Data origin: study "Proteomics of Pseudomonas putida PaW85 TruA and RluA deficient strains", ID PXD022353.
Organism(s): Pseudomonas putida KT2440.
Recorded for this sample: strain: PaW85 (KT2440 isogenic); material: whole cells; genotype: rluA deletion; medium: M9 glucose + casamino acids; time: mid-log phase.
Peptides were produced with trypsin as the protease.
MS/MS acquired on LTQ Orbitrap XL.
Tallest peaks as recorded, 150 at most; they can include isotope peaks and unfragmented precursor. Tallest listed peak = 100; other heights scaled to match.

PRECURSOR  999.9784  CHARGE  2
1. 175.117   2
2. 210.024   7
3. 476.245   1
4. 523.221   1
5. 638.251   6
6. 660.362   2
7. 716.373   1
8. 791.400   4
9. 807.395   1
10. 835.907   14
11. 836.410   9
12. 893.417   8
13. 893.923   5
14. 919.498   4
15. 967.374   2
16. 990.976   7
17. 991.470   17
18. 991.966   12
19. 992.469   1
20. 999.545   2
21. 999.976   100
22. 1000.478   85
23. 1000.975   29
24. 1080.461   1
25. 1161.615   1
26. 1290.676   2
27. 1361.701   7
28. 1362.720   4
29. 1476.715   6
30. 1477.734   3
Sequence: NVDGHDAEEIKMAIETAR (confidence 99%)
PTMs: none
Theoretical neutral mass: 1997.9477 Da
Share of listed intensity explained: 95%
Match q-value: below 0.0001
Protein: Transketolase (tktA, Q88D62)
Residues: 215-232
Taxon: Pseudomonas putida
Measured neutral mass: 1997.942 Da
Peak identities: 175.117: y1, 476.245: y4, 660.362: y6, 791.400: y7, 919.498: y8, 1161.615: y10, 1290.676: y11, 1361.701: y12, 1476.715: y13, 807.395: y14++, 835.907: y15++, 893.417: y16++, 523.221: b5, 638.251: b6, 967.374: b9, 1080.461: b10, 990.976: parent-H2O++, 991.470: parent-NH3++, 999.976: parent++, 836.410: y15++ 13C, 893.923: y16++ 13C, 991.966: parent-NH3++ 13C, 992.469: parent-NH3++ 13C2, 1000.478: parent++ 13C, 1000.975: parent++ 13C2